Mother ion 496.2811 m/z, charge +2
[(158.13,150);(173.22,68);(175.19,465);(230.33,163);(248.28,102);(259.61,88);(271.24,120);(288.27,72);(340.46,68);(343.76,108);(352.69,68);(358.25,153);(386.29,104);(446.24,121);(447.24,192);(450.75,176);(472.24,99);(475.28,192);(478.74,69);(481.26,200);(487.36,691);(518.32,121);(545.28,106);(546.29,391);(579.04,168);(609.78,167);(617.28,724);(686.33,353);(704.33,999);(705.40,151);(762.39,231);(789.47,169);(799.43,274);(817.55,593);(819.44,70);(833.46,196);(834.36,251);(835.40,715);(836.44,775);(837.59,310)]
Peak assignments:
  158.13 y1-NH3
  175.19 y1
  271.24 y2-NH3
  288.27 y2
  358.25 y3-NH3
  446.24 y4
  447.24 b2
  487.36 precursor-H2O²⁺
  518.32 a3
  545.28 y5
  546.29 b3
  617.28 b4
  686.33 b5-H2O
  704.33 b5
  789.47 a6
  799.43 b6-H2O
  817.55 b6
Call: [TMT6plex]-GC[Carbamidomethyl]VASLR
Match confidence: 99%
PTMs: a TMT 6/10/11-plex tag on the N-terminus and carbamidomethylation on C2 | Molecular formula: C38[13C]4H75N12[15N]O12S | Calculated mass: 990.5483 Da | Intensity explained: 56% | Bonds covered: 5 of 6 | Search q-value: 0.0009 | Organism: Paratrimastix pyriformis | Neutral mass: 990.548 Da | Residues the ladder does not order: G1-C2

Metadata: Biological source: Paratrimastix pyriformis. Differential centrifugation fractions (9 pellets plus cytosol); SP3 trypsin digestion; TMT10plex labelling; pooled and high-pH reversed-phase fractionated into 8 fractions; nanoLC on 50 cm EASY-Spray column, Orbitrap Fusion SPS-MS3. Sample details: material: cells; tmt channels: differential centrifugation subcellular fractions (LOPIT). Digestion: trypsin. The instrument was Orbitrap Fusion, and the fragmentation method was CID. Fragment tolerance: 0.5 m/z.